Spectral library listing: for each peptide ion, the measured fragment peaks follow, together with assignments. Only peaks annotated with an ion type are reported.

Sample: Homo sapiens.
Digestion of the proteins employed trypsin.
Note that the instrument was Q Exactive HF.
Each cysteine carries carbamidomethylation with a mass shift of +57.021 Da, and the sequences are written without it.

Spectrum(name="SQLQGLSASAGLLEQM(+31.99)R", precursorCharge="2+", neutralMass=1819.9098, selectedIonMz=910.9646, x=np.array([175.120, 186.088, 188.103, 198.088, 199.072, 201.125, 216.099, 242.151, 299.173, 311.173, 329.183, 338.148, 386.208, 457.243, 466.209, 496.254, 497.238, 514.265, 595.248, 599.356, 610.326, 627.350, 708.338, 737.876, 738.377, 821.423, 878.445, 902.455, 949.482, 1036.514, 1107.552, 1176.579, 1177.558, 1194.584, 1307.669, 1346.677, 1364.693, 1475.732, 1492.752, 1605.845]), rel_int=np.array([17, 6, 4, 5, 7, 4, 97, 17, 19, 5, 27, 5, 5, 6, 14, 5, 8, 9, 16, 5, 6, 4, 18, 5, 6, 8, 38, 6, 26, 54, 42, 5, 4, 100, 18, 4, 75, 9, 23, 9]), ann=["y1+", "internal QG", "a2+", "b2-H2O+", "b2-NH3+", "internal LS", "b2+", "internal QL", "internal LQG", "b3-H2O+", "b3+", "y2+", "internal QGLS", "b4+", "y3+", "b5-H2O+", "b5-NH3+", "b5+", "y4+", "a6+", "b6-NH3+", "b6+", "y5+", "y14-H2O++", "y14-H2O++ iso1", "y6+", "y7+", "precursor-NH3++", "y8+", "y9+", "y10+", "y11-H2O+", "y11-NH3+", "y11+", "y12+", "y13-H2O+", "y13+", "y14-NH3+", "y14+", "y15+"])
Reliability: 90%